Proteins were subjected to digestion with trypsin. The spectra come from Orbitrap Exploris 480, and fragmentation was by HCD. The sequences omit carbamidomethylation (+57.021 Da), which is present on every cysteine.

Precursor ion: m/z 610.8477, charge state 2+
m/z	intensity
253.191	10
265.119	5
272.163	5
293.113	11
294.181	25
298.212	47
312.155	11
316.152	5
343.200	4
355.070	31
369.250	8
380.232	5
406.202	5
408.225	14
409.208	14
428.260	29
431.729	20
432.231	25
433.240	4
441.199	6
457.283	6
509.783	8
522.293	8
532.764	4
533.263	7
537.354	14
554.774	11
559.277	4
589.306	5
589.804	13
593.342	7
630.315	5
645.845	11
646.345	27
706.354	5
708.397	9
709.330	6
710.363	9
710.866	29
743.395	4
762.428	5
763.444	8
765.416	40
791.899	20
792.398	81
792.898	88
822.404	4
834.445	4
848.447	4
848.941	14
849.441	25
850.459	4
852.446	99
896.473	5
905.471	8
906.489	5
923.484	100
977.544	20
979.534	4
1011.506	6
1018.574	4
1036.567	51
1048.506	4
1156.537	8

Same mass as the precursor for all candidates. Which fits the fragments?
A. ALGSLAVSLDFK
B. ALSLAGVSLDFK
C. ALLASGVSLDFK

Option C. Matching b and y ions: 6 for A, 7 for B and 10 for C.

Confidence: firm
Ion assignments: 923.484 -> y9, 852.446 -> y8, 1036.567 -> y10, 298.212 -> b3, 765.416 -> y7, 294.181 -> y2, 409.208 -> y3, 708.397 -> y6, 369.250 -> b4, 905.471 -> y9-H2O, 509.783 -> y10-H2O²⁺, 522.293 -> y4, 272.163 -> internal LAS, 316.152 -> internal SLD